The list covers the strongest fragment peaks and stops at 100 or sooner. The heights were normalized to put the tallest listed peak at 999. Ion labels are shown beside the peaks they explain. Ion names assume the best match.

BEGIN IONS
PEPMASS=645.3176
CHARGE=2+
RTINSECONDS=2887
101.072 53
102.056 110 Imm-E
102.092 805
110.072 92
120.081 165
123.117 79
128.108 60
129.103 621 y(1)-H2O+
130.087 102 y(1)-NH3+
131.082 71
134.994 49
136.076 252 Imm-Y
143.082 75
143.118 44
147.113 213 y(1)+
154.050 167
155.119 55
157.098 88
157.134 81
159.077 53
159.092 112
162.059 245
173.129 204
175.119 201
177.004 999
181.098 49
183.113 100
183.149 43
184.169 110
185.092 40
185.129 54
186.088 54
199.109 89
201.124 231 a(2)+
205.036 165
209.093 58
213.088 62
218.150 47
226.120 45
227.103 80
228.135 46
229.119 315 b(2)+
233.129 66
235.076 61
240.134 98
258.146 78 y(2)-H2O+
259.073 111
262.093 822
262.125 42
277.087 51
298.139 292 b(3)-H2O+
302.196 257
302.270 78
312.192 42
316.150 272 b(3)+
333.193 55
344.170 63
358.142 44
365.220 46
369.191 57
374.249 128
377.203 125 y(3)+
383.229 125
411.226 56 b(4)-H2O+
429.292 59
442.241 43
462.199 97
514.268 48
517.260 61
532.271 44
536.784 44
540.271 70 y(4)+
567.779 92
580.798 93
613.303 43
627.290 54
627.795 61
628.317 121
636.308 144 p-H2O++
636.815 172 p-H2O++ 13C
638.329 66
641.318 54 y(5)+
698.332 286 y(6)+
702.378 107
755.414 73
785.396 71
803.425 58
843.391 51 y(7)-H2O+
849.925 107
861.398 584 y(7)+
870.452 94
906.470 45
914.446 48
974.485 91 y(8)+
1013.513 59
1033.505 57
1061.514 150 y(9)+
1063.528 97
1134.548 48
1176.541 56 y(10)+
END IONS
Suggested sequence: LDSIYGTYTEK 0.99
Mods: none | Elemental formula: C58H88N12O21 | Matched intensity: 33% | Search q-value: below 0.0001 | Protein match: Large ribosomal subunit protein uL4 C-terminal domain-containing protein (Esi_0454_0002, D7G1N6) | Residues: 258-268 | Protein's organism: Ectocarpus siliculosus | Order not shown by the fragments: T9-E10

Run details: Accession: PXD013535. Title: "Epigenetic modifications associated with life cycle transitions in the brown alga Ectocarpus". This one is from Ectocarpus siliculosus. Conditions of this sample: strain: Ec32; material: histones from isolated nuclei; extract: acid-extracted histones, SDS-PAGE gel band, protease digest. The peptides result from digestion with trypsin. Tandem mass spectra were obtained on Q Exactive HF-X by means of HCD fragmentation.